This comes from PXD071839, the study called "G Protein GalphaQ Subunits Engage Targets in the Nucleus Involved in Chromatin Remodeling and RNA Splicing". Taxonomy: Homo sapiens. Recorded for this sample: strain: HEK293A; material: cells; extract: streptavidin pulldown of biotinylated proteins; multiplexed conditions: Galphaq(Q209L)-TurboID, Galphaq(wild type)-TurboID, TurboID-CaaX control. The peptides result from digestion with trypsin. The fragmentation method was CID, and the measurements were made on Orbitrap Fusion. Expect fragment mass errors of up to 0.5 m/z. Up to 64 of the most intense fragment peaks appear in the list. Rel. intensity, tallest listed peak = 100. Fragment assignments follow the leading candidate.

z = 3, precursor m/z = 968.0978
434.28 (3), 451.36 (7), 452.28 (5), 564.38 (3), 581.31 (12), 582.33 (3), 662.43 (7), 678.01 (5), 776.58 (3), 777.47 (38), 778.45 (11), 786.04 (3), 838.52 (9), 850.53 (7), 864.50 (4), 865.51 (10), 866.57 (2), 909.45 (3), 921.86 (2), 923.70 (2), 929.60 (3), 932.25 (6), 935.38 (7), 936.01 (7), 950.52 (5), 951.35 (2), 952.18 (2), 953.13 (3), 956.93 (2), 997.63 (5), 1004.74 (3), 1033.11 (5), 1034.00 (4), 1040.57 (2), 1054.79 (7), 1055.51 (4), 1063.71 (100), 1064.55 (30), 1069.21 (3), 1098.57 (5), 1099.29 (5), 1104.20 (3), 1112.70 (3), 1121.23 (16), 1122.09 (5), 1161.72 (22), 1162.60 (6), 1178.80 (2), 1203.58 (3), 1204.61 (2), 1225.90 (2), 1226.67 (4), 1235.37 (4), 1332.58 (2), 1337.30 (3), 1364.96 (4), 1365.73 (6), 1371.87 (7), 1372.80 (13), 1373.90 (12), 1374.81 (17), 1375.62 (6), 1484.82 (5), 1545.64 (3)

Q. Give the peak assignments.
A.
581.31,y4
838.52,y7 +AAD
909.45,y8 +A
1040.57,y9 +M
1203.58,y10 +Y
1332.58,y11 +E
1063.71,y17²⁺
1121.23,y18²⁺ +D
1178.80,y19²⁺ +D
662.43,b3 +[TMTpro]-ELD
777.47,b4 +D
850.53,b11²⁺
997.63,b13²⁺ +YM
1033.11,b14²⁺ +A
1104.20,b16²⁺ +AA
1161.72,b17²⁺ +D
582.33,y4 M+1
778.45,b4 M+1
1204.61,y10 M+1

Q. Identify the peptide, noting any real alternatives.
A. [TMTpro]-ELDDYREESEEYMAAADEYNR 99%

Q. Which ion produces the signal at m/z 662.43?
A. The identity of the m/z 662.43 peak is b3: the first 3 residues (ELD), charge 1+.